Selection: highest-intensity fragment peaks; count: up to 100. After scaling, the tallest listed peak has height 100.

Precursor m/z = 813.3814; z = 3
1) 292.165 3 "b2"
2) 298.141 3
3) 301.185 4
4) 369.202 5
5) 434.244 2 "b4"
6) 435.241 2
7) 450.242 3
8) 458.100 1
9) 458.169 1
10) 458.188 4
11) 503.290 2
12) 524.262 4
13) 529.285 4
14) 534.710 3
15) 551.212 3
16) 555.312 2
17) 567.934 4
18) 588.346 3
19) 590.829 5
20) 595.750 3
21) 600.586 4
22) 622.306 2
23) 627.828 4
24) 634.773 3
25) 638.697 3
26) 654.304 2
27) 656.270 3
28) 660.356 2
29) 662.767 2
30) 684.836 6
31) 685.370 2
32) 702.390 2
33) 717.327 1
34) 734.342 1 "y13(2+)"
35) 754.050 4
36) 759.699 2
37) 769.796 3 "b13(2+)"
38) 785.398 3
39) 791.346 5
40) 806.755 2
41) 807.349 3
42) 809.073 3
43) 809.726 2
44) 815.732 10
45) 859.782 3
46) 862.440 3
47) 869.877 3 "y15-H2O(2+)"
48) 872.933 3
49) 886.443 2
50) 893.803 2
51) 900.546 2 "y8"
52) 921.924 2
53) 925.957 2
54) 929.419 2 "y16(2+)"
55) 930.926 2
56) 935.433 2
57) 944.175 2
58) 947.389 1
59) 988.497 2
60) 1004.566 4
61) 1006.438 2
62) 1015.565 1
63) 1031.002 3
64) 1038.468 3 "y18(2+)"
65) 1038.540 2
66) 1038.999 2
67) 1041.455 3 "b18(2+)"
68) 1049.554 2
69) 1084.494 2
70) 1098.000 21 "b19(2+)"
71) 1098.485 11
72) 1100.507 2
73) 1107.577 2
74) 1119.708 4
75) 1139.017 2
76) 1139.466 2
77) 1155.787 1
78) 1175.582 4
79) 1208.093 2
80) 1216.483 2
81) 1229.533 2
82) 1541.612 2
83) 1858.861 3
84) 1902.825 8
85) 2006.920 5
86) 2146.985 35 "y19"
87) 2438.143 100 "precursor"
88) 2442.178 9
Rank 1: YKAAFTEC(cam)C(cam)QAADKAAC(cam)LLPK plus a sodium ion in place of a proton (+21.982 Da), site not determined 25%
Observed mass: 2437.122 Da

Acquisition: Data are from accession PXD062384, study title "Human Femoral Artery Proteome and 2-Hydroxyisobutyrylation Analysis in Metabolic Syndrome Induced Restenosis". Origin (species): Homo sapiens. Proteolytic enzyme: trypsin. The experiment used timsTOF Pro as its mass spectrometer. Peaks come from MaxQuant's processed lists, in which most multiply charged fragments are given as 1+.